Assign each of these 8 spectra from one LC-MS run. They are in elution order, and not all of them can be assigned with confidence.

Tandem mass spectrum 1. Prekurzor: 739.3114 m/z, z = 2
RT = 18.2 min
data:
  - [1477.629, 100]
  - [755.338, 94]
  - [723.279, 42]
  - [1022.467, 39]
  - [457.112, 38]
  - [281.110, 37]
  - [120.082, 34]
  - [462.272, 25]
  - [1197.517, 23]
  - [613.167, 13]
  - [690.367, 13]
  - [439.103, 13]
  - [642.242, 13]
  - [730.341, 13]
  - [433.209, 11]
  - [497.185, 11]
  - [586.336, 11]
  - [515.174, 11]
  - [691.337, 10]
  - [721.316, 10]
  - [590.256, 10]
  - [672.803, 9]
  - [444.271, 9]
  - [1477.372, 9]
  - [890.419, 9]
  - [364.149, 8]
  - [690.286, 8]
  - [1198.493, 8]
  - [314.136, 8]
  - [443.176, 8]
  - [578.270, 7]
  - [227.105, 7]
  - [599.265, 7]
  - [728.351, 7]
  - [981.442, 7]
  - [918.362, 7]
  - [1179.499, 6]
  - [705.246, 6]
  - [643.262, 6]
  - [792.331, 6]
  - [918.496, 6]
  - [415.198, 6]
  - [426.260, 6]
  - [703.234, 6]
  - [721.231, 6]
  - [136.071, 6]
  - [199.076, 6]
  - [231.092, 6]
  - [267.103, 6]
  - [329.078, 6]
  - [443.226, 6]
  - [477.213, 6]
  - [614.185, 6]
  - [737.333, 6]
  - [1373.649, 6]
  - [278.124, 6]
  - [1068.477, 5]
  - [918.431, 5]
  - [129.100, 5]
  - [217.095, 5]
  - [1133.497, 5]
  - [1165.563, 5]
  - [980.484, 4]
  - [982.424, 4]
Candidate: LM(+15.99)HEDIPESEFD
Estimated confidence: weak, 50%
Fragment annotation:
120.082: Imm-F
281.110: y2
314.136: internal PES
497.185: y4
590.256: b10-H2O++
599.265: b10++
672.803: b11++
723.279: y6
737.333: b6-H2O
755.338: b6
981.442: b8
1068.477: b9
1179.499: b10-H2O
1197.517: b10
1477.629: parent

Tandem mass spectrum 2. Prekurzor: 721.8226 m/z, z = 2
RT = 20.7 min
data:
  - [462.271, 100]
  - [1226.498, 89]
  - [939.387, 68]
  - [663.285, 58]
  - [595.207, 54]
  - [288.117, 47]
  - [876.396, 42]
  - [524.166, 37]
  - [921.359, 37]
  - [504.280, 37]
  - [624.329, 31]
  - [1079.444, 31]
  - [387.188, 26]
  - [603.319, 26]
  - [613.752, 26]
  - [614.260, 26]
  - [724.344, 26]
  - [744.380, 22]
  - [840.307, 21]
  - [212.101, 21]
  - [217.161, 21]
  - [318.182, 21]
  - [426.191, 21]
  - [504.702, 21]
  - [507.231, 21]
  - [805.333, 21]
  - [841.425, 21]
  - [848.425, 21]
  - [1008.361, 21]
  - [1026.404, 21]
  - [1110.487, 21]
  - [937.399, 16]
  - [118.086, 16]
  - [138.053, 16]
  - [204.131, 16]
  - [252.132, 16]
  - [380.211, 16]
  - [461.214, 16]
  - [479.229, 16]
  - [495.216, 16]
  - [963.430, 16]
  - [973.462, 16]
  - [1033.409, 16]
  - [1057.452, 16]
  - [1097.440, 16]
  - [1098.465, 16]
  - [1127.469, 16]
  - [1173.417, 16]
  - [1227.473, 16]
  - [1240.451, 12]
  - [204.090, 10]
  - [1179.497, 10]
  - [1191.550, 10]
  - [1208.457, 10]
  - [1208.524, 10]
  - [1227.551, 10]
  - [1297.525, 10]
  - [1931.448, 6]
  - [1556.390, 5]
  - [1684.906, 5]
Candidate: ASS(+79.97)PTASSAVSAEVV
Estimated confidence: moderate, 70%
Not ruled out: AS(+79.97)SPTASSAVSAEVV, very weak, 20%; ASSPT(+79.97)ASSAVSAEVV, very weak, 10%
Fragment annotation (first sequence):
118.086: y1
288.117: internal SAE
426.191: b5-H3PO4
524.166: b5
595.207: b6
603.319: y6
840.307: b9
848.425: y9
921.359: b10-H2O
939.387: b10
1026.404: b11
1079.444: b12-H2O
1097.440: b12
1208.457: b13-H2O
1226.498: b13
1227.551: b14-H3PO4

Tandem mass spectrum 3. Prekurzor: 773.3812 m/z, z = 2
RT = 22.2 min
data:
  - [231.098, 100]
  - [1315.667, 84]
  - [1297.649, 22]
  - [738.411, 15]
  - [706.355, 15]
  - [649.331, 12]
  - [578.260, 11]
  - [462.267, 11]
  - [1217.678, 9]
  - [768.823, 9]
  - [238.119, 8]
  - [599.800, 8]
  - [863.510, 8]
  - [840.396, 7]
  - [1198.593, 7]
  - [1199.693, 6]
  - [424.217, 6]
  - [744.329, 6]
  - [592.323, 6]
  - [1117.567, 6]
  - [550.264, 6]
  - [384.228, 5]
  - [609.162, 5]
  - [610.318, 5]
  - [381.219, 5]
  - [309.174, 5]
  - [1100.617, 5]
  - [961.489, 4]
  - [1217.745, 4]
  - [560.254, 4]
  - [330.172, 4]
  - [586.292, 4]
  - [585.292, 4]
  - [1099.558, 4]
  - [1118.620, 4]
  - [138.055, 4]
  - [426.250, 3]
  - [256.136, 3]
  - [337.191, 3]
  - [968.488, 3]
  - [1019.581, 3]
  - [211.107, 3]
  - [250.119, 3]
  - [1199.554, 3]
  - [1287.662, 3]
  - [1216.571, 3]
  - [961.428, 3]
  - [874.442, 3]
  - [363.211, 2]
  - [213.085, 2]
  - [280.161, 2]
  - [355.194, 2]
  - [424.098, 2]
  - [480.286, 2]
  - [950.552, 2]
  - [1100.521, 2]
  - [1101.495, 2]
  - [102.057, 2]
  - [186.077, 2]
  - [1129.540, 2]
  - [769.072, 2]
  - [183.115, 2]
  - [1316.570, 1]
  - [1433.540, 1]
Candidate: T(+79.97)PSLVKPSAPASVPD
Estimated confidence: weak, 50%
Not ruled out: TPS(+79.97)LVKPSAPASVPD, very weak, 20%
Fragment annotation (first sequence):
213.085: y2-H2O
231.098: y2
330.172: y3
381.219: b4-H3PO4
384.228: internal KPSA
424.217: internal PSAPA
480.286: b5-H3PO4
550.264: a5
560.254: b5-H2O
578.260: b5
585.292: y6
599.800: b12-H2O++
649.331: b13-H2O++
706.355: b6
840.396: y9
863.510: b9-H3PO4
961.489: b9
968.488: y10
1118.620: b12-H3PO4
1198.593: b12-H2O
1199.554: b12-NH3
1217.678: b13-H3PO4
1297.649: b13-H2O
1315.667: b13

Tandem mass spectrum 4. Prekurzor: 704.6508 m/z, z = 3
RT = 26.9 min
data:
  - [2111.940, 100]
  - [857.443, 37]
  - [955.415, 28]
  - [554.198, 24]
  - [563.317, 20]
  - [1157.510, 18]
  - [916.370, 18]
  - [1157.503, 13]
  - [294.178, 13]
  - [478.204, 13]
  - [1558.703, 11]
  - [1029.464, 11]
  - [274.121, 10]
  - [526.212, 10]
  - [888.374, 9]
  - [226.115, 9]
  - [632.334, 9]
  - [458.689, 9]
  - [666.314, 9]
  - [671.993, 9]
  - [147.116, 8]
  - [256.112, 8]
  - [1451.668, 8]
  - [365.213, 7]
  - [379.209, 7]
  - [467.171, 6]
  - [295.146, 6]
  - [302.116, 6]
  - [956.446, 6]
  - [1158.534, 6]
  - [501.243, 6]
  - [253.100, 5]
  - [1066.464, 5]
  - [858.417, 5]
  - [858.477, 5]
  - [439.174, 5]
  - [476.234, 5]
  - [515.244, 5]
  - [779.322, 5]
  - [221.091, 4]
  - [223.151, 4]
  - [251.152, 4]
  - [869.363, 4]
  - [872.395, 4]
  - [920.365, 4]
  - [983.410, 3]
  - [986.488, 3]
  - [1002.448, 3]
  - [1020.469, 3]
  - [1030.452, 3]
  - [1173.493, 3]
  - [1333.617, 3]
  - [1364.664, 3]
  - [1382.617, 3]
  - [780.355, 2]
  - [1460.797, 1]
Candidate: DWDHPQHLQPQS(+79.97)PTAFK
Estimated confidence: very strong, 99%
PTMs: phosphorylation on S12; Stretches of unproven order: D1-W2, D3-H4, P5-Q6, P10-Q11, P13-T14
Fragment annotation:
274.121: a2
294.178: y2
302.116: b2
365.213: y3
379.209: internal QHL
439.174: internal WDH
458.689: b7++
478.204: internal DHPQ
554.198: b4
563.317: y5
632.334: y6-H3PO4
671.993: parent-H3PO4+++
779.322: b6
857.443: y8-H3PO4
888.374: a7
916.370: b7
955.415: y8
983.410: b16++
1029.464: b8
1066.464: y9-NH3
1157.510: b9
1333.617: y11
1382.617: b11
1451.668: b12-H3PO4
2111.940: parent

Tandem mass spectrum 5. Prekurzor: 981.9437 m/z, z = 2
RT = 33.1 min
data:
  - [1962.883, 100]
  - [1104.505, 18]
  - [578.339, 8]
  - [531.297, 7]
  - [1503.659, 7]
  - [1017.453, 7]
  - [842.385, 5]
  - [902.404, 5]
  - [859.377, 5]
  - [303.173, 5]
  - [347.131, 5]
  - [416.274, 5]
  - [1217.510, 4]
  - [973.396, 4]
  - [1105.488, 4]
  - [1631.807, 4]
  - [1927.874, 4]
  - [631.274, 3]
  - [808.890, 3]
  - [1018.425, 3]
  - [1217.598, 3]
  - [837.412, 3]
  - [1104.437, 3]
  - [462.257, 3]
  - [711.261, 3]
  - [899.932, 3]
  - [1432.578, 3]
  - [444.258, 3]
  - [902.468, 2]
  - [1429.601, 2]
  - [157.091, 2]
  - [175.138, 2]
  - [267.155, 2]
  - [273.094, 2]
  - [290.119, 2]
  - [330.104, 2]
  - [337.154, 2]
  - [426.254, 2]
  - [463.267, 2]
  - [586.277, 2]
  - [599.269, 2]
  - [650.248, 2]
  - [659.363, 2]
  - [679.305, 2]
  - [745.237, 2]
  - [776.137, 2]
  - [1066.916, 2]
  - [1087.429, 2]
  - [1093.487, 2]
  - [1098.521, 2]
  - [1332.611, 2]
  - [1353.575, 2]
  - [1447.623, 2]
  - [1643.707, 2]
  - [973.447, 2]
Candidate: W(+31.99)AGLGNDISDDQQDIQR
Estimated confidence: strong, 85%
PTMs: dioxidation on W1; Stretches of unproven order: W1-G3, G5-N6, D10-Q13, D14-I15, Q16-R17
Fragment annotation:
303.173: y2
347.131: b3
531.297: y4
631.274: b6
808.890: y14++
859.377: b8
973.447: parent-NH3++
1017.453: y8
1104.505: y9
1217.598: y10
1332.611: y11
1429.601: y12-NH3
1432.578: b13
1503.659: y13
1643.707: b15-NH3

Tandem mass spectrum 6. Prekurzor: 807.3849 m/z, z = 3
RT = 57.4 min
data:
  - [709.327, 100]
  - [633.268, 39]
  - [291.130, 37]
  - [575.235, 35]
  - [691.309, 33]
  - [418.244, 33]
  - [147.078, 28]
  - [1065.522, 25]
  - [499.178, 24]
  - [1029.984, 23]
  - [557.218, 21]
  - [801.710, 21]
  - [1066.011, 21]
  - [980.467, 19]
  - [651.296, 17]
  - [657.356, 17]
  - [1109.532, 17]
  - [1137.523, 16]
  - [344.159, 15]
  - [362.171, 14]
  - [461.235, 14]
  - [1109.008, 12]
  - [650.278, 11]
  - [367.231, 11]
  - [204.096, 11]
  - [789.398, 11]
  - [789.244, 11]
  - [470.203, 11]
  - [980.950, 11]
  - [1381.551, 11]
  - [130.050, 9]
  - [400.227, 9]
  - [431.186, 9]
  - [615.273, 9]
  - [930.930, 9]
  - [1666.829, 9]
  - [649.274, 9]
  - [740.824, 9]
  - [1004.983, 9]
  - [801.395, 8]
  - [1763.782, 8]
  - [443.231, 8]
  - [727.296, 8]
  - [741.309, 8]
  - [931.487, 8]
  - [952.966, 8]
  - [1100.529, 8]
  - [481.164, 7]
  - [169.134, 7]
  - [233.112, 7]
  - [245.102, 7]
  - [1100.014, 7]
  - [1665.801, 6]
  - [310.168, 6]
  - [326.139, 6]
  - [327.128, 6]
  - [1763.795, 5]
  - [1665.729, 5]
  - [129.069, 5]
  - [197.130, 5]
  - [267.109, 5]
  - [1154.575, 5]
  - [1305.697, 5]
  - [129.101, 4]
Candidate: SGSGGAAWQRPGVLNS(+79.97)SAPVVASGQ
Estimated confidence: very weak, 25%
Not ruled out: S(+79.97)GSGGAAWQRPGVLNSSAPVVASGQ, very weak, 25%; SGS(+79.97)GGAAWQRPGVLNSSAPVVASGQ, very weak, 20%; SGSGGAAWQRPGVLNSS(+79.97)APVVASGQ, very weak, 20%
Fragment annotation (first sequence):
130.050: y1-NH3
147.078: y1
204.096: y2
291.130: y3
344.159: y4-H2O
362.171: y4
367.231: internal PGVL
443.231: y5-H2O
461.235: y5
470.203: b7-H2O
657.356: y7
801.395: parent-H2O+++
801.710: parent-NH3+++
930.930: b19++
931.487: b20-H3PO4++
980.467: b20++
1029.984: b21++
1065.522: b22++
1100.014: b23-H2O++
1100.529: b23-NH3++
1109.008: b23++
1137.523: b24++
1665.801: b18-H3PO4
1763.782: b18

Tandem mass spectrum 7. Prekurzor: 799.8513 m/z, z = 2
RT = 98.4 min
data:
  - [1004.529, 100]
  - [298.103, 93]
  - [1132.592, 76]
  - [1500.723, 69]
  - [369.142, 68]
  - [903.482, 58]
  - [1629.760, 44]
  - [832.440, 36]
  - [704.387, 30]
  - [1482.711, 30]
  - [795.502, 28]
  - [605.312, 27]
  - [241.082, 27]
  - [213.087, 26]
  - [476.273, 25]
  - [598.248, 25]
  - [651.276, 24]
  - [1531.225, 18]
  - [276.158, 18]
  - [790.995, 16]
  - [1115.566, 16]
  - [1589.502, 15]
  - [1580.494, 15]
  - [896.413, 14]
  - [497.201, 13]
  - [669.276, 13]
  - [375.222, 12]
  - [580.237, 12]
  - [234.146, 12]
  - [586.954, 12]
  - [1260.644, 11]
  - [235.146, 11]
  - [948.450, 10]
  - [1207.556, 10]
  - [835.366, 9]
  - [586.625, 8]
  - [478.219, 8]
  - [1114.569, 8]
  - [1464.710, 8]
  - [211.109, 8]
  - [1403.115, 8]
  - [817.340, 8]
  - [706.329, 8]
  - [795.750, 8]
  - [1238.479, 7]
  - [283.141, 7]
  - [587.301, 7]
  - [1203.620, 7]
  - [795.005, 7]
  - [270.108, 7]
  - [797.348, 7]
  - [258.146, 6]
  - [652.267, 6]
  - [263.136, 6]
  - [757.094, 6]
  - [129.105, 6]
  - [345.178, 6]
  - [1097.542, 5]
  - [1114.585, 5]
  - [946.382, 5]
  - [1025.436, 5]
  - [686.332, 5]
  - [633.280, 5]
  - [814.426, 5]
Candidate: ADAGAQ(+0.98)T(+79.97)AQVETVEK
Estimated confidence: strong, 90%
PTMs: deamidation on Q6 and phosphorylation on T7; Stretches of unproven order: A1-T7, E14-K15
Fragment annotation:
258.146: y2-H2O
276.158: y2
375.222: y3
476.273: y4
497.201: b6-H2O
587.301: y5-H2O
598.248: b7-H3PO4
605.312: y5
669.276: b8-H3PO4
704.387: y6
797.348: b9-H3PO4
814.426: y7-H2O
832.440: y7
896.413: b10-H3PO4
903.482: y8
1025.436: b11-H3PO4
1115.566: y10-H3PO4

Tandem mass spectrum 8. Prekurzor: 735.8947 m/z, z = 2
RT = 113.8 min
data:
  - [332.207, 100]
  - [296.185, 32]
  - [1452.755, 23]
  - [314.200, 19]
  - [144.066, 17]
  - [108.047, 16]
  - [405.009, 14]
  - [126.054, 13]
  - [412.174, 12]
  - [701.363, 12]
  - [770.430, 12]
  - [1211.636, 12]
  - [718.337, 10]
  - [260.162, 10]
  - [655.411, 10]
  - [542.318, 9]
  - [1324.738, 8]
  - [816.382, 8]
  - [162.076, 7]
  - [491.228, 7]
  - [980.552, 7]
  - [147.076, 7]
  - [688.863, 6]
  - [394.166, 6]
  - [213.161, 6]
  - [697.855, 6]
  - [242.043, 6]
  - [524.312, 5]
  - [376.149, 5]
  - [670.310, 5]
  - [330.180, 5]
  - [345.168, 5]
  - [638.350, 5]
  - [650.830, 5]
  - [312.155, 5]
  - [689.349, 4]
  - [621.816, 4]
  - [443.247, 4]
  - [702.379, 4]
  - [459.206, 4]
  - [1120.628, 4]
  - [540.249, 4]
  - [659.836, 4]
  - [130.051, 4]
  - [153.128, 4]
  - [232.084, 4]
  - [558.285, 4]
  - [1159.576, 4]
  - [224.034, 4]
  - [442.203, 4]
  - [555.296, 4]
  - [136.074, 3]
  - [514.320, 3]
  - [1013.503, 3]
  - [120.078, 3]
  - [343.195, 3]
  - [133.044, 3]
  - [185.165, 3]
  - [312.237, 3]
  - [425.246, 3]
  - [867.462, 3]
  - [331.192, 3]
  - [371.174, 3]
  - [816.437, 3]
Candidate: VIVTEIDPIC(+57.02)ALQ
Estimated confidence: very strong, 99%
PTMs: carbamidomethylation on C10; Stretches of unproven order: V1-I2, T4-E5, P8-I9
Fragment annotation:
130.051: y1-NH3
133.044: Imm-C(cam)
147.076: y1
185.165: a2
213.161: b2
260.162: y2
331.192: y3
371.174: internal PIC(+57.02)
443.247: internal IVTE
459.206: internal TEID
491.228: y4
514.320: a5
524.312: b5-H2O
542.318: b5
555.296: internal PIC(+57.02)AL
655.411: b6
701.363: y6
770.430: b7
816.382: y7
980.552: b9
1159.576: y10
1211.636: b11
1324.738: b12

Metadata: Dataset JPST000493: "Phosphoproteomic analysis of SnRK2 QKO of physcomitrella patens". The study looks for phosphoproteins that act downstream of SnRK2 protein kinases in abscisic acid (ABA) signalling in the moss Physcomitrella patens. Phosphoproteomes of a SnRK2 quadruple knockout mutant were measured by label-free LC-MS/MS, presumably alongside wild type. Conditions of this sample: organism: Physcomitrella patens. Digestion protease: trypsin. These spectra were measured on TripleTOF 5600.